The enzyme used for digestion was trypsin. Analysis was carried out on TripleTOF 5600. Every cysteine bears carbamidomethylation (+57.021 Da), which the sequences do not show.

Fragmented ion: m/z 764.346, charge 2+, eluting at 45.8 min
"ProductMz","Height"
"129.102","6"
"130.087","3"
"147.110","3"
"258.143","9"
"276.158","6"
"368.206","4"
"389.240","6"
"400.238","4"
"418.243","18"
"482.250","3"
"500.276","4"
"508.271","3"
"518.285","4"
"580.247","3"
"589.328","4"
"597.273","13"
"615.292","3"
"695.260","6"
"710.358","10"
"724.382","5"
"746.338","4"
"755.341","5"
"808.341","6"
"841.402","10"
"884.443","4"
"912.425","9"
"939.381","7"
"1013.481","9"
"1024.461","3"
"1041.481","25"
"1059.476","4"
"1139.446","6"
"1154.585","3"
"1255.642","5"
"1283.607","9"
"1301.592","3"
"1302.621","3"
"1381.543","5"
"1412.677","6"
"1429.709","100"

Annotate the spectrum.
1041.481 b10-H3PO4, 597.273 b6-H3PO4, 841.402 b8-H3PO4, 710.358 b7-H3PO4, 1283.607 b12-H3PO4, 912.425 b9-H3PO4, 258.143 y2-H2O, 939.381 b8, 695.260 b6, 808.341 b7, 1139.446 b10, 129.102 y1-H2O, 276.158 y2, 389.240 y3, 755.341 parent-H2O++, 589.328 y5, 368.206 b4-H3PO4, 500.276 y4-H2O, 518.285 y4, 1154.585 b11-H3PO4, 147.110 y1, 130.087 y1-NH3, 482.250 b5-H3PO4

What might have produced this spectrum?
1. RAAS(ph)NDLMAELEK (very strong)

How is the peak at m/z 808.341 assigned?
Ion b7 is the peak at m/z 808.341: the first 7 residues (RAASNDL), charge 1+.

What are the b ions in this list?
b6, b7, b8 and b10.